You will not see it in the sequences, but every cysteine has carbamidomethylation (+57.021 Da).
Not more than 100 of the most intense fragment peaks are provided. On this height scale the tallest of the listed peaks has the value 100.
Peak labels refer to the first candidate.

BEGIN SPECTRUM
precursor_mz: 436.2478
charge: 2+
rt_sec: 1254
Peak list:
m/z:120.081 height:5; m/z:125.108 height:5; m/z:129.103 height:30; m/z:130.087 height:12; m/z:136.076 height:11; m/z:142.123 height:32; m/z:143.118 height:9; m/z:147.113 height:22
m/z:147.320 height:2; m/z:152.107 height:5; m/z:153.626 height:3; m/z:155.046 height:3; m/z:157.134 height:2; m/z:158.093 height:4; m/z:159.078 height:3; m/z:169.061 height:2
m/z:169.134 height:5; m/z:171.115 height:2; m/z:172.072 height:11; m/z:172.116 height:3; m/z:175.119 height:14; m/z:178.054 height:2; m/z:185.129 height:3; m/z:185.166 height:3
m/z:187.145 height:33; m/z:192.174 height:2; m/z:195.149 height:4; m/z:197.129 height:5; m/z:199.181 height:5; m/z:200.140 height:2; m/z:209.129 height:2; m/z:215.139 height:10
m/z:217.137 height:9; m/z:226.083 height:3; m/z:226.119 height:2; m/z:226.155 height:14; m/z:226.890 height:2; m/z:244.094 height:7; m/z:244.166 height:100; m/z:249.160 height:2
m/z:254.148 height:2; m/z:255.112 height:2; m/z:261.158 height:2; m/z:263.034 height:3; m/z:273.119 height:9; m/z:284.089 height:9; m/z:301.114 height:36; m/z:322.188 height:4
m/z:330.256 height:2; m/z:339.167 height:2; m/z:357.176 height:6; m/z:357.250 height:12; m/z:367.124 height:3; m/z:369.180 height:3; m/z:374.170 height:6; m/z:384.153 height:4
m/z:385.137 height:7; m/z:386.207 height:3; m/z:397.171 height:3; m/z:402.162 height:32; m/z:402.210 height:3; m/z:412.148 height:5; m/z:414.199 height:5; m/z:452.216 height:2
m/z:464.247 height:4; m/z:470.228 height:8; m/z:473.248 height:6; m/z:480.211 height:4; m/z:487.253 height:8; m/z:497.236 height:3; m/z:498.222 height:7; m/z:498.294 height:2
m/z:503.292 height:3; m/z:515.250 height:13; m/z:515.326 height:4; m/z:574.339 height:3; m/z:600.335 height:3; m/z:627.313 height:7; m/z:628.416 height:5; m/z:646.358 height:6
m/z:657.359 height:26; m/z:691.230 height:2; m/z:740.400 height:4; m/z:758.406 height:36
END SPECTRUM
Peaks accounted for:
  147.113 y1
  244.166 y2
  357.250 y3
  600.335 y5
  657.359 y6
  758.406 y7
  215.139 b2
  386.207 b4
  515.250 b5
  129.103 y1-H2O
  130.087 y1-NH3
  226.155 y2-H2O
  740.400 y7-H2O
  197.129 b2-H2O
  254.148 b3-H2O
  369.180 b4-NH3
  497.236 b5-H2O
  498.222 b5-NH3
  187.145 a2
  487.253 a5
  159.078 internal TG
  172.072 internal GN
  226.083 internal NE-H2O
  244.094 internal NE
  273.119 internal TGN
  301.114 internal GNE
  339.167 internal NEI-H2O
  357.176 internal NEI
  402.162 internal TGNE
  414.199 internal GNEI
Peptide matches:
  ITGNEIPK (confidence 99%)
Mods: none | Precursor mass error: -0.0 ppm | Share of listed intensity explained: 64% | Precursor neutral mass: 870.481 Da | Residues whose order the peaks leave open: none

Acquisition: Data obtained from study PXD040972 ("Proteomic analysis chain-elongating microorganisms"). Conditions of this sample: organism: Clostridium kluyveri-dominated enrichment culture; material: cell pellet; medium: mineral medium. The protein sample was treated with trypsin for digestion. Note that the data were acquired on Q Exactive with HCD fragmentation.